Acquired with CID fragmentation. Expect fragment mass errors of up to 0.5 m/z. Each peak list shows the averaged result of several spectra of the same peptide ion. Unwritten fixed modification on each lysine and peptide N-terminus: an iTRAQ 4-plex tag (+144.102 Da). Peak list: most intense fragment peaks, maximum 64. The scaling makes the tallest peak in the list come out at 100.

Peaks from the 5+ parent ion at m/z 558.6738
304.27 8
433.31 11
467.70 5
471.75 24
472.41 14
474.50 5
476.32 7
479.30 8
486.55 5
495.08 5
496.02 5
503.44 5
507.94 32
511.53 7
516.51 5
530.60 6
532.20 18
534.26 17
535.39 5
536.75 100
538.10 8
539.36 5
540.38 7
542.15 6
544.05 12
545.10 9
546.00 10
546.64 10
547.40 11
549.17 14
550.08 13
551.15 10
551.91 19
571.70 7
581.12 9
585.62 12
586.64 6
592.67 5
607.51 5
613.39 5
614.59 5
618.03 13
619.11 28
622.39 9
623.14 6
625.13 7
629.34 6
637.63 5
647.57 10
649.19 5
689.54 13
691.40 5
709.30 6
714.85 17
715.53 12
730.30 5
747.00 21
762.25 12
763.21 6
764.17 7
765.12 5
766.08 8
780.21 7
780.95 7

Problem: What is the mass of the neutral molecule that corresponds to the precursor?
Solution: It is 2788.333 Da, since (m/z − 1.00728) × 5 gives that value.

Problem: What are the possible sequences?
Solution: RIWFGIATAHDFESHDDITEER (prob. 99%)

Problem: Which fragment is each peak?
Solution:
304.27  y2
433.31  y3
507.94  y8^2+
534.26  y4
535.39  y4 isotope
581.12  b9^2+
689.54  y11^2+
747.00  y12^2+
762.25  y6
763.21  y6 isotope

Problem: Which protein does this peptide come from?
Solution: Photosystem I P700 chlorophyll a apoprotein A2 (psaB, P56767), residues 20 to 41.